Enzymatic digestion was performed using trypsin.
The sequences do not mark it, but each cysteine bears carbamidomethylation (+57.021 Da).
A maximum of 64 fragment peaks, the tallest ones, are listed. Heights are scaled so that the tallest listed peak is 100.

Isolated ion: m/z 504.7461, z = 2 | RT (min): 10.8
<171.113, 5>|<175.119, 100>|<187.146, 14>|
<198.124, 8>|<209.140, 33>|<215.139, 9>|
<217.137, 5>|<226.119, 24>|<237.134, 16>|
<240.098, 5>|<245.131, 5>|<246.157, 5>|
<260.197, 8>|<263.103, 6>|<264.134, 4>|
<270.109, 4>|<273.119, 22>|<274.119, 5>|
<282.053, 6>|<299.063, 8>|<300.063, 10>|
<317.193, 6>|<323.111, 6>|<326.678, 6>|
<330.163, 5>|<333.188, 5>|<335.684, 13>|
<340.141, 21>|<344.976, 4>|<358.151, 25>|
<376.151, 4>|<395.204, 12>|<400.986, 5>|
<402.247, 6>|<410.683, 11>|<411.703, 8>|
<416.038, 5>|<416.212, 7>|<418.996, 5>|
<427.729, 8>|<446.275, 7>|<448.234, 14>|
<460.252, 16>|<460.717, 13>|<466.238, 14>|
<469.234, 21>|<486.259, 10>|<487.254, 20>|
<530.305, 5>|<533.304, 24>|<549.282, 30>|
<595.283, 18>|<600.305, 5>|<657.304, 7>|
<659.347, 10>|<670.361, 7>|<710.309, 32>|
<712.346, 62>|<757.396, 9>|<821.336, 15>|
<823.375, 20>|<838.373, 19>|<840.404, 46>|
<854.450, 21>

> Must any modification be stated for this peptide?
No modifications to list.

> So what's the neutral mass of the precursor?
From (m/z − 1.00728) × 2 we get 1007.478 Da.

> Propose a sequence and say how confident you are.
APQYTMAAR (very likely)

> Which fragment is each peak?
  175.119 y1
  246.157 y2
  317.193 y3
  448.234 y4
  549.282 y5
  712.346 y6
  840.404 y7
  469.234 y8^2
  823.375 y7-17
  411.703 y7-18^2
  460.717 y8-17^2